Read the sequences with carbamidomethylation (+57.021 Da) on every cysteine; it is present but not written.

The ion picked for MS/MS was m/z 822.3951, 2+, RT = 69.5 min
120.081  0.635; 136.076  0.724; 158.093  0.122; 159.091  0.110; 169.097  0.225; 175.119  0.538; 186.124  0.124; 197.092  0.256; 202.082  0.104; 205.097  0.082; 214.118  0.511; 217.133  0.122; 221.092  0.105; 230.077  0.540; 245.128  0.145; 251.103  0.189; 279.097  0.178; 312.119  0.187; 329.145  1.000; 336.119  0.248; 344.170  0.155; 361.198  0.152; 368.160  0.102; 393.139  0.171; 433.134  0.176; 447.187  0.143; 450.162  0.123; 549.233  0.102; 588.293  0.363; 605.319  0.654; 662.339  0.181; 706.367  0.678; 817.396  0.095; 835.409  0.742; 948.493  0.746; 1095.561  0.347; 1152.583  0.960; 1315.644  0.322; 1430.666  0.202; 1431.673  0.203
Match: VNDYGFIETPFWR
ID confidence: 99%
Modifications: none | Elemental formula: C79H106N18O21 | Theoretical neutral mass: 1642.7780 Da | Observed mass: 1642.776 Da
Matched peaks: 120.081 [imm F], 136.076 [imm Y], 158.093 [y1-NH3], 159.091 [imm W], 175.119 [y1], 186.124 [a2], 197.092 [b2-NH3], 202.082 [int(ND-CO)], 205.097 [int(GF)], 214.118 [b2], 217.133 [int(PF-CO)], 221.092 [int(YG)], 230.077 [int(ND)], 245.128 [int(PF)], 251.103 [int(DY-CO)], 279.097 [int(DY)], 312.119 [b3-NH3], 329.145 [b3], 336.119 [int(DYG)], 344.170 [y2-NH3], 361.198 [y2], 368.160 [int(YGF)], 393.139 [int(NDY)], 450.162 [int(NDYG)], 549.233 [b5], 588.293 [y4-NH3], 605.319 [y4], 706.367 [y5], 817.396 [y6-H2O], 835.409 [y6], 948.493 [y7], 1095.561 [y8], 1152.583 [y9], 1315.644 [y10], 1430.666 [y11], 1431.673 [y11+i]

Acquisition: The origin of the sample is Synechococcus elongatus PCC 7942 = FACHB-805. Conditions of this sample: strain: PCC 7942; material: isolated thylakoid membranes; genotype: wild type; medium: BG11; treatment: growth light (40 µmol photons m-2 s-1); time: 14 days. enzyme=trypsin. Instrument = Q Exactive.